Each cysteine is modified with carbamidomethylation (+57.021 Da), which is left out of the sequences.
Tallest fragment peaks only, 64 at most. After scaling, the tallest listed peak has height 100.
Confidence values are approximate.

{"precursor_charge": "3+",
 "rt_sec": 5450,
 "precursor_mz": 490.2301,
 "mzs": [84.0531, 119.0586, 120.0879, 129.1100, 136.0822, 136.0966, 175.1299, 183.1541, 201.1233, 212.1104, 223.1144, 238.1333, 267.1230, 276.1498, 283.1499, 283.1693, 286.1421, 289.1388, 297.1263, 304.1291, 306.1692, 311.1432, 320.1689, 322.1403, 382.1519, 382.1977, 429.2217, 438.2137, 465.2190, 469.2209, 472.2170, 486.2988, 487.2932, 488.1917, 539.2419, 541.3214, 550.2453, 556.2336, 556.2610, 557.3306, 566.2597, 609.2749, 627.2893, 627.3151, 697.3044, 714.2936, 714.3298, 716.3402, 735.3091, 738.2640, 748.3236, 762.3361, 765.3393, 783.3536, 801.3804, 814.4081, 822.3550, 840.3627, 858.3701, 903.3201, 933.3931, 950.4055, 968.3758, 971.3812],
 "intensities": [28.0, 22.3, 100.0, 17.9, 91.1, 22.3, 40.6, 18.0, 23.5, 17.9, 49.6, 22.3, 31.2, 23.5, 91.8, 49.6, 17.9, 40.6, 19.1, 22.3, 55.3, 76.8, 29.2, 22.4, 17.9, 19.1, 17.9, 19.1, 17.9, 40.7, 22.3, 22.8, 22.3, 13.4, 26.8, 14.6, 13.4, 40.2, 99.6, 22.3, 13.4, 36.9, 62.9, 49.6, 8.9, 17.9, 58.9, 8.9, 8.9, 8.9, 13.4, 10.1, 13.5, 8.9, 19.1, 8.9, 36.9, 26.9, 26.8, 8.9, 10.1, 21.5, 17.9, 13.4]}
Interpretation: YFATQGSSASYMR (0.99)
Modifications: none | Chemical formula: C64H93N17O21S | Precursor mass error: +15.8 ppm | Intensity explained: 27% | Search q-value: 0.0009 | Observed mass: 1467.668 Da
Peak assignments: y4 556.2610 | b2 311.1432 | y5 627.2893 | y6 714.3298 | y3 469.2209 | y5-H2O 609.2749 | y8-H2O 840.3627 | y8 858.3701 | int ASY 322.1403 | int ASY-H2O 304.1291 | b4-H2O 465.2190 | y6-NH3 697.3044 | y7-H2O 783.3536

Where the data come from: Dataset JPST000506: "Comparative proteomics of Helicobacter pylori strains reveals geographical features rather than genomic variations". The sample: organism: Helicobacter pylori. Enzyme used for proteolysis: trypsin.